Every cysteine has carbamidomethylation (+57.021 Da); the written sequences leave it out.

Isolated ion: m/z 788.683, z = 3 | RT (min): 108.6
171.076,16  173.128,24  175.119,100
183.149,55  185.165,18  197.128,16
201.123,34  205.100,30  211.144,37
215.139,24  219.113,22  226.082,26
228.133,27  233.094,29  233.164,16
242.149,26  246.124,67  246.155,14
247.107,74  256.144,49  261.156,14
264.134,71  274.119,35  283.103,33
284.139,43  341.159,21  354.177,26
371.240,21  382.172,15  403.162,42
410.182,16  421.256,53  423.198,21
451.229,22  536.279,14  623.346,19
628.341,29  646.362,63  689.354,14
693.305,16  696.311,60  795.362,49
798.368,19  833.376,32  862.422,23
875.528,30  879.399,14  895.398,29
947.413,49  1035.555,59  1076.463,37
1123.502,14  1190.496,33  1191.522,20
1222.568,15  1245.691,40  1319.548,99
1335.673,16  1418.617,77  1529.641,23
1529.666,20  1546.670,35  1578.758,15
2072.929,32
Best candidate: QYPWGSVQVENENHCDFVR, probability 0.99
PTMs: only the fixed ones | Chemical formula: C103H146N30O33S | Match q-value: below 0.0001 | Source protein: Septin-10 (SEPT10, A0A3Q0KDV9) | Observed mass: 2363.027 Da | Residues the ladder does not order: Q1-Y2, P3-W4, G5-V7, F17-V18
Marked peaks: y1 = 175.119, y3 = 421.256, y4 = 536.279, y5 = 696.311, y6 = 833.376, y7 = 947.413, y8 = 1076.463, y9 = 1190.496, y10 = 1319.548, y11 = 1418.617, y12 = 1546.670, y15^2+ = 895.398, y17 = 2072.929, y12-17 = 1529.641, b2-18 = 274.119, a2 = 264.134, int PWG = 341.159

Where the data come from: Species sampled: Schistosoma mansoni. Sample details: material: male posterior third (back end); time: adult, 45 days after mouse infection; sex: male. Enzyme: trypsin.